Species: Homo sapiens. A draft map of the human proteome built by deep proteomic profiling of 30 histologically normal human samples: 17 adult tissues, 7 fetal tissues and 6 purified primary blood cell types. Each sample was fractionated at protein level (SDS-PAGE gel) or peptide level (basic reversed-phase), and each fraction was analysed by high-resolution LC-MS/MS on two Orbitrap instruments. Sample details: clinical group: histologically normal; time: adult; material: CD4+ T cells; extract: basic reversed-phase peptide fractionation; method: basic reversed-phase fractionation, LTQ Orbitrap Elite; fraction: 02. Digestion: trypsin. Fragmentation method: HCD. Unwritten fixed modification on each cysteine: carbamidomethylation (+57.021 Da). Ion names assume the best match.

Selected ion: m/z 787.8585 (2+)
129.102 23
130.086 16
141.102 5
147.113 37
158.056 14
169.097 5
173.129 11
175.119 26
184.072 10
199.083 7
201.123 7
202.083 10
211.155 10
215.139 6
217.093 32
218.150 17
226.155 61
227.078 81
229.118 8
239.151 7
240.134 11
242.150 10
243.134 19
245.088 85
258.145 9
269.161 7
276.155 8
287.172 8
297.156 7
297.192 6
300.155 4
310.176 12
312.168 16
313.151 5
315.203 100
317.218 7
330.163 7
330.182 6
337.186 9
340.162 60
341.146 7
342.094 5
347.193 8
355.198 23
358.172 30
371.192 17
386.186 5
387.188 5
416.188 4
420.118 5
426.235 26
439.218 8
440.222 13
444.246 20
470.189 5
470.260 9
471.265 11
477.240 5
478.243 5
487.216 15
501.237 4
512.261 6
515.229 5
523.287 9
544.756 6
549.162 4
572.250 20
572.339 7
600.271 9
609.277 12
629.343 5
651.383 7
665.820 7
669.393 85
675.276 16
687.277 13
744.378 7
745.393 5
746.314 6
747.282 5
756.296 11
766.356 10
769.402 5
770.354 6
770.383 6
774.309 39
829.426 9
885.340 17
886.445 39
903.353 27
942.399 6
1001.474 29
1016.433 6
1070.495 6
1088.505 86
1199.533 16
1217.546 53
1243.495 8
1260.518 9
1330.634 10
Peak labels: 129.102 = y1-H2O | 130.086 = y1-NH3 | 141.102 = internal PA-CO | 147.113 = y1 | 158.056 = b2 | 169.097 = internal PA | 201.123 = y2-NH3 | 215.139 = internal LE-CO | 217.093 = a3 | 218.150 = y2 | 226.155 = internal PK | 227.078 = b3-H2O | 240.134 = internal KE-H2O | 243.134 = internal LE | 245.088 = b3 | 258.145 = internal KE | 297.192 = y3-H2O | 315.203 = y3 | 337.186 = internal PKE-H2O | 340.162 = b4-H2O | 355.198 = internal PKE | 358.172 = b4 | 386.186 = internal CPK | 387.188 = internal GSLE | 420.118 = internal SDGC | 426.235 = y4-H2O | 444.246 = y4 | 487.216 = b5 | 501.237 = y9^2 | 515.229 = internal CPKE | 523.287 = internal PKEPA | 544.756 = y10^2 | 572.339 = y5 | 600.271 = y11-H2O^2 | 609.277 = y11^2 | 651.383 = y6-H2O | 665.820 = y12^2 | 669.393 = y6 | 829.426 = y7 | 886.445 = y8 | 1001.474 = y9 | 1070.495 = y10-H2O | 1088.505 = y10 | 1199.533 = y11-H2O | 1217.546 = y11 | 1243.495 = b12-NH3 | 1260.518 = b12 | 1330.634 = y12
Plausible peptides:
1. [+43.0058]-GGSLESDGCPKEPAK [99%]
PTMs: carbamylation on the N-terminus
Elemental formula: C63H103N19O26S
Monoisotopic mass: 1573.7042 Da
Species: Homo sapiens
Measured neutral mass: 1573.702 Da